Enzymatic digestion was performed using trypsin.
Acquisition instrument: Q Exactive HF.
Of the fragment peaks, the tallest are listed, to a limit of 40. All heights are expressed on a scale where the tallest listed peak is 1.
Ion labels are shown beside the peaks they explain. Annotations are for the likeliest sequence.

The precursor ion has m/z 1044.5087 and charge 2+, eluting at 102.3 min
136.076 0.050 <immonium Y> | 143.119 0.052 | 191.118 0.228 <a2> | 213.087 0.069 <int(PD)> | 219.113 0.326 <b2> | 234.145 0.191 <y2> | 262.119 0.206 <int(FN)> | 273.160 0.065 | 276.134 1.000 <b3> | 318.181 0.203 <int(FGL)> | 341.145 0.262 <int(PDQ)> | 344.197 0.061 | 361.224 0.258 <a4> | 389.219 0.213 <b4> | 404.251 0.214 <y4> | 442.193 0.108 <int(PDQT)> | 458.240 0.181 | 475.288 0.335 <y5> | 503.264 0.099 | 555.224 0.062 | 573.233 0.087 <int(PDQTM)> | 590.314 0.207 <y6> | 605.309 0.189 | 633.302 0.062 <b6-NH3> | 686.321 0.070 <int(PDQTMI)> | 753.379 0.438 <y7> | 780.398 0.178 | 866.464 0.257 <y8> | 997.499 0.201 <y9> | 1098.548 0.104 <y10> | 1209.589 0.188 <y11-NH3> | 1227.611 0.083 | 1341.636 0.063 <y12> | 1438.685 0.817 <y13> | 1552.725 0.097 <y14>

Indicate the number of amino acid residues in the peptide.
A total of 19 residues.

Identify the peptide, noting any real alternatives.
1. AFGLFNPDQTMIYDAGLSK	0.99

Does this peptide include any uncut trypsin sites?
It has none.